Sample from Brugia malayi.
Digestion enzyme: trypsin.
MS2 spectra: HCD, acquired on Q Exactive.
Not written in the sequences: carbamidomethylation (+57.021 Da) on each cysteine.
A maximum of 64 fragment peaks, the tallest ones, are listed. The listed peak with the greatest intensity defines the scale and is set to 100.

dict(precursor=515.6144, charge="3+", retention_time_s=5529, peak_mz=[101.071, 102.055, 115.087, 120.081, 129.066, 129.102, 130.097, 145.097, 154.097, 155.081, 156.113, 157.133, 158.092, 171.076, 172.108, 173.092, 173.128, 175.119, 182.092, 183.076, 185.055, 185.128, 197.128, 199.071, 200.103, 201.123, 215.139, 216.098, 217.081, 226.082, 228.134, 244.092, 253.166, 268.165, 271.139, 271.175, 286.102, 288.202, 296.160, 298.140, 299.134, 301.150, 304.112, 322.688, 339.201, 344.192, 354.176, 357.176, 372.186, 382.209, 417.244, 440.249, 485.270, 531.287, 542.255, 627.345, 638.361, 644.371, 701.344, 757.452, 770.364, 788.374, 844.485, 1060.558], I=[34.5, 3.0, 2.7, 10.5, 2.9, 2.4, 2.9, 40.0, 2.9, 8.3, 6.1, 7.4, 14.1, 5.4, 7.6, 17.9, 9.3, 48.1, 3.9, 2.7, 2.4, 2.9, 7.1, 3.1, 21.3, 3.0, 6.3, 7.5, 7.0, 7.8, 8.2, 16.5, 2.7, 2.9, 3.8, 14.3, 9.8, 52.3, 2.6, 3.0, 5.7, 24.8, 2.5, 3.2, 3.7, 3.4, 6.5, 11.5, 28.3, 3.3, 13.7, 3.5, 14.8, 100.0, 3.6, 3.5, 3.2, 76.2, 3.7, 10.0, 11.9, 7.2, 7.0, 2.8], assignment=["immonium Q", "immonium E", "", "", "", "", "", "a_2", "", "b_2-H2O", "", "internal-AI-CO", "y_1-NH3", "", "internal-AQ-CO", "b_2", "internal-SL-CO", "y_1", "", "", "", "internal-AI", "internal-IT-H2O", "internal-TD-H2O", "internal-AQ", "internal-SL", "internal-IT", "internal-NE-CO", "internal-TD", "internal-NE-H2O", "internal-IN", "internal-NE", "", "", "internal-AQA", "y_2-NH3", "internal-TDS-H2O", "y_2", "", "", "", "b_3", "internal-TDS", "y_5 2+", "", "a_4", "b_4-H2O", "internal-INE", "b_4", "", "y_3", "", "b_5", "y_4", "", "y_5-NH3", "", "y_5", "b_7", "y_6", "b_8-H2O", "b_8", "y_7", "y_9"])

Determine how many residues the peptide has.
The peptide is 14 residues long.

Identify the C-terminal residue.
Arginine [R].

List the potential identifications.
- TAQAITDSLINELR - near certain, 99%

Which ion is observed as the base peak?
m/z 531.287: y_4, the last 4 residues (NELR), charge 1+.

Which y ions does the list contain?
y1, y2, y3, y4, y5, y6, y7 and y9.

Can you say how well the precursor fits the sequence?
The m/z calculates to 515.6141, so the error is +0.5 ppm.

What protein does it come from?
Protein disulfide-isomerase A6 homolog (bma-pdi-6, A0A0H5S7C9), residues 115 to 128.